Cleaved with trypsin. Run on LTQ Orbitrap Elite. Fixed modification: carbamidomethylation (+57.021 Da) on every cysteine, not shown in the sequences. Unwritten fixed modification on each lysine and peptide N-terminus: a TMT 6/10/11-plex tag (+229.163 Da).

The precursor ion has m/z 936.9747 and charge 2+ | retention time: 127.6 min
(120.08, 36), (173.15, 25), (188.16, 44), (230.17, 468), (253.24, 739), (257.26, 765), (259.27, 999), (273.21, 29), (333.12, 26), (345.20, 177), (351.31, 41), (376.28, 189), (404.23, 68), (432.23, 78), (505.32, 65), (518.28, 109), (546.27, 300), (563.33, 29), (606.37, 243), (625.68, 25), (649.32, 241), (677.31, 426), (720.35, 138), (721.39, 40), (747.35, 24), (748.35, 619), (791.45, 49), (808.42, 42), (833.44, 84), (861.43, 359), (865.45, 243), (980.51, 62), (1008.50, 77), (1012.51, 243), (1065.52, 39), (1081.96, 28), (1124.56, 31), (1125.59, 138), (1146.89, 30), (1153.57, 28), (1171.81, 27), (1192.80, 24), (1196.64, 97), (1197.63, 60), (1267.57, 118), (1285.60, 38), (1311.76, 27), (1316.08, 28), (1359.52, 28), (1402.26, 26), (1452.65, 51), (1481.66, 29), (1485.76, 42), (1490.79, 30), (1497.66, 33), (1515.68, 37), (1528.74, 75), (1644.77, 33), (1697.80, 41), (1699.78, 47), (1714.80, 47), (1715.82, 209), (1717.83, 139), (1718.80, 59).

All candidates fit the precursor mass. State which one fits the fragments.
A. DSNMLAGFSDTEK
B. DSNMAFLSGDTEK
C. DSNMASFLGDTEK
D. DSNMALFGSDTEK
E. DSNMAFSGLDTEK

Candidate D. Count of matched b and y ions: 16 for A, 16 for B, 14 for C, 19 for D and 14 for E.

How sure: 99%
Fragment matches: y1 376.28, y2 505.32, y3 606.37, y4 721.39, y5 808.42, y6 865.45, y7 1012.51, y8 1125.59, y9 1196.64, y12 1528.74, b1 345.20, b2 432.23, b3 546.27, b4 677.31, b5 748.35, b6 861.43, b7 1008.50, b8 1065.52, b10 1267.57, a2 404.23, a3 518.28, a4 649.32, a5 720.35, a6 833.44, a7 980.51, int SNM 333.12, imm F 120.08, whole tag 230.17